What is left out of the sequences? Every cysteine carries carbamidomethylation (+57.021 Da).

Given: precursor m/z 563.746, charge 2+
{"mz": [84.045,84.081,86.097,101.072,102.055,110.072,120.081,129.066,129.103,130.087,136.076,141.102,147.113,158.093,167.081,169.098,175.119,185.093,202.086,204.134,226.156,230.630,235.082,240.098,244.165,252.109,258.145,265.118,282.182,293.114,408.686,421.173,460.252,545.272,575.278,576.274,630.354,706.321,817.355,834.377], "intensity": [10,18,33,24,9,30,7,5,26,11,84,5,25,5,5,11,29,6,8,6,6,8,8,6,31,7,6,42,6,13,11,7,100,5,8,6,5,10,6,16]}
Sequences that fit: {"YEQMDPSTR": "high, 99%"}
Mods: none
Theoretical neutral mass: 1125.4761 Da
Intensity explained: 59%
Backbone bonds with an ion: 5 of 8
Protein match: Calcium-transporting ATPase (mca-2, O76833)
Location: 453-461
Precursor neutral mass: 1125.477 Da
Residues the ladder does not order: Y1-E2, P6-T8
Peaks accounted for: {"84.045": "Imm-E-H2O", "101.072": "Imm-Q", "102.055": "Imm-E", "136.076": "Imm-Y", "158.093": "y(1)-NH3", "167.081": "internal PS-H2O", "175.119": "y(1)", "185.093": "internal PS", "230.630": "y(4)++", "265.118": "a(2)", "293.114": "b(2)", "408.686": "y(7)-H2O++", "421.173": "b(3)", "460.252": "y(4)", "575.278": "y(5)", "706.321": "y(6)", "817.355": "y(7)-NH3", "834.377": "y(7)"}

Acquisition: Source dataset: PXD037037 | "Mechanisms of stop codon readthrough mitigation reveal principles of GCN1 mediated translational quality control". The study's record names Caenorhabditis elegans and Homo sapiens. The proteins were cleaved with trypsin. MS2 spectra: HCD, acquired on Q Exactive HF.